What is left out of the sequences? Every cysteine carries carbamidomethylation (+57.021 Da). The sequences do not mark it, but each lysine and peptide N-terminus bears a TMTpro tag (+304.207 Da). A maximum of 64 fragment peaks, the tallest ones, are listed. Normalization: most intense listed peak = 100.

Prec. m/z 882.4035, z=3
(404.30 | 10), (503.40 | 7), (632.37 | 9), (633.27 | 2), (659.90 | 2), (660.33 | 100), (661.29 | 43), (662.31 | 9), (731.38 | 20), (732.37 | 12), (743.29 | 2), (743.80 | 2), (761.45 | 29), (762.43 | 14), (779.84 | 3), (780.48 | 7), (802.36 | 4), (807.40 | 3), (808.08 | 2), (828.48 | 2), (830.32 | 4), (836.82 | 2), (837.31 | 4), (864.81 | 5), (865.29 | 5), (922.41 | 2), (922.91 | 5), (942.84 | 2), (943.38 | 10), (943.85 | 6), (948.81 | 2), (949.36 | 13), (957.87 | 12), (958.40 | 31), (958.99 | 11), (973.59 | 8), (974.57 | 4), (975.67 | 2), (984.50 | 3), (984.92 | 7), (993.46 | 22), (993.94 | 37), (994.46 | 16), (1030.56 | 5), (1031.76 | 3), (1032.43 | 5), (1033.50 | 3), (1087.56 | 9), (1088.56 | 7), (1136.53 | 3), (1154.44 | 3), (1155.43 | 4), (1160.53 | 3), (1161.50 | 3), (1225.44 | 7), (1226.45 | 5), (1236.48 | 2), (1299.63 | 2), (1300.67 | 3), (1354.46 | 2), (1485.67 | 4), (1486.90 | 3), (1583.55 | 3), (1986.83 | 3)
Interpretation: VVEEPDGGPDGEQDDAAPCDLR (prob. 0.99)
PTMs: only the fixed ones
Chemical formula: C102[13C]7H170N28[15N]2O44S
Intensity explained: 70%
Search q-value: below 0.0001
Protein's organism: Streptomyces formicae
Fragment annotation: y5 (660.33); y6 (731.38); y7 (802.36); y9 (1032.43); y10 (1160.53); y14++ (779.84); y16++ (836.82); y18++ (943.38); b1 (404.30); b2 (503.40); b3 (632.37); b4 (761.45); b6 (973.59); b7 (1030.56); b8 (1087.56); b10 (1299.63); b12 (1485.67); b13++ (807.40); b15++ (922.41); b16++ (958.40); b17++ (993.94); b17-H2O++ (984.50); b16-H2O++ or b16-NH3++ (949.36); b3 isotope (633.27); y5 isotope (661.29); y6 isotope (732.37); b4 isotope (762.43); b6 isotope (974.57); y9 isotope (1033.50); b8 isotope (1088.56)

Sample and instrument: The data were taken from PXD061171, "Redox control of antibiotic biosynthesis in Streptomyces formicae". The sample material stems from Streptomyces formicae. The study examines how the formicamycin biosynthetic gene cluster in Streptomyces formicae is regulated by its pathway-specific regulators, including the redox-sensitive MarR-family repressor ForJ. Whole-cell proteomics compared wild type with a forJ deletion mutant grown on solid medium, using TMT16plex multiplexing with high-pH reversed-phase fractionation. Sample details: material: whole-cell biomass; medium: SFM agar; time: 5 days growth. Protein cleavage by trypsin. Instrument and fragmentation method: Orbitrap Eclipse, CID. Fragment tolerance: 0.5 m/z.